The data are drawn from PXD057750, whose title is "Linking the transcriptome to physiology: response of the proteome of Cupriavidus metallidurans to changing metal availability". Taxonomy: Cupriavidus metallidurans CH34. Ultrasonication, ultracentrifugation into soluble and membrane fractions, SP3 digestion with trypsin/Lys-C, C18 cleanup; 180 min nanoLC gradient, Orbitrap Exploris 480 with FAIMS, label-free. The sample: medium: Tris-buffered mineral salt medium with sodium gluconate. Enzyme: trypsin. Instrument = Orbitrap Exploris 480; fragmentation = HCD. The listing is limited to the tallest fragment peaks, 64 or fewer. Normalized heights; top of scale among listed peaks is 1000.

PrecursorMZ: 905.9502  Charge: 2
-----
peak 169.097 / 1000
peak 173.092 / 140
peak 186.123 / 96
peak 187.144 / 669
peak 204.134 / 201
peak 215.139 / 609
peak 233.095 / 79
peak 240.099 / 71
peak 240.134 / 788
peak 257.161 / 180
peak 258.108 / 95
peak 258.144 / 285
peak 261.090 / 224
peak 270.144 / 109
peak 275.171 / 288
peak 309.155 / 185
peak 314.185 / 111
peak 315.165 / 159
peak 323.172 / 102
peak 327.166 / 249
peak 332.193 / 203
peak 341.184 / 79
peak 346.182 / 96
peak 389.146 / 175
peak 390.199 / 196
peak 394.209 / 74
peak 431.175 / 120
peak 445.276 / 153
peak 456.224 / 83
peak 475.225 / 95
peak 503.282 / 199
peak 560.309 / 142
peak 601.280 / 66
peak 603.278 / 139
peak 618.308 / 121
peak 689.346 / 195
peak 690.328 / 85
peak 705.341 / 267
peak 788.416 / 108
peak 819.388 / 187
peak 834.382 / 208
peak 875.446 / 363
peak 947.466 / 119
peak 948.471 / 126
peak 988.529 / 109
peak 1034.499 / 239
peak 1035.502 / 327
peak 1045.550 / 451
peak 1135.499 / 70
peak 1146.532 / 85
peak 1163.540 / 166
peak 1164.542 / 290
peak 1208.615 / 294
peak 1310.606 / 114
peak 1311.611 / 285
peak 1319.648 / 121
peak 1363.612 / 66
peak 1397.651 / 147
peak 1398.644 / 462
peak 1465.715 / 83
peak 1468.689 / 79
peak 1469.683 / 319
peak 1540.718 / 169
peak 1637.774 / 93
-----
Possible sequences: {"TLMEQYGLSVEDIQGK": "secure, 99%"}
Theoretical neutral mass: 1809.8819 Da | Intensity explained: 43% | Backbone bonds with an ion: 13 of 15 | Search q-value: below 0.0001 | From protein: Histone-like nucleoid-structuring protein H-NS (Rmet_5562, Q1LBQ5) | Protein positions: 35-50 | Residues the ladder does not order: T1-L2, G15-K16
Matched peaks:
186.12: y2-H2O
187.14: a2
204.13: y2
215.14: b2
240.13: int(GLS-H2O)
258.14: int(GLS)
315.17: y3-NH3
332.19: y3
346.18: b3
389.15: int(MEQ)
431.18: int(SVED)
445.28: y4
475.23: b4
560.31: y5
603.28: b5
689.35: y6
788.42: y7
875.45: y8
988.53: y9
1045.55: y10
1208.62: y11
1319.65: y12-NH3
1465.72: y13